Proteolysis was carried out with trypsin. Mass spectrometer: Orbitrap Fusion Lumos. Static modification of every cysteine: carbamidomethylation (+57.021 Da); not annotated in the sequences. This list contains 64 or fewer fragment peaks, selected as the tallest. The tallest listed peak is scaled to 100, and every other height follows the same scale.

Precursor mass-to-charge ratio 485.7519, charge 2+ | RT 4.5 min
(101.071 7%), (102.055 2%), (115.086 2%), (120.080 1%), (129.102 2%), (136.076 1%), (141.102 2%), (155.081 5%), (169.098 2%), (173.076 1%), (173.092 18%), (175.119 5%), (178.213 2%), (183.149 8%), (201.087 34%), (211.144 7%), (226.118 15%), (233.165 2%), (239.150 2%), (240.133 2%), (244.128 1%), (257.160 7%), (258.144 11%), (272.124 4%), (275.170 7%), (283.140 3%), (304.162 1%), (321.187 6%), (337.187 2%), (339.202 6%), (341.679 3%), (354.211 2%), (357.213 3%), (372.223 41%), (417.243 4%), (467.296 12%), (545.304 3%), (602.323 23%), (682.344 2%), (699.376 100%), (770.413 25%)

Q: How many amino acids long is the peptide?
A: Its length is 9 residues.

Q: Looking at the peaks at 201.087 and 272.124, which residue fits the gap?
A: The separation is 71.037, consistent with alanine (A) at residue mass 71.037.

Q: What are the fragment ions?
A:
mz,ion
175.12,y1
304.16,y2
417.24,y3
545.30,y4
602.32,y5
699.38,y6
770.41,y7
201.09,b2
272.12,b3
682.34,y6-NH3
341.68,y6-NH3^2
173.09,a2
244.13,a3
141.10,internal AP-CO
155.08,internal PG
169.10,internal AP
226.12,internal APG
283.14,internal PGQ
101.07,imm(Q)
102.06,imm(E)

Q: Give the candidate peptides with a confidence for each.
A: AEAPGQLER [firm]

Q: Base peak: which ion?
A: The ion observed at m/z 699.376 is y6. It represents the last 6 residues (PGQLER), charge 1+.

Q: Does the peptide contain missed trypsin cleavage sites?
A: It has none.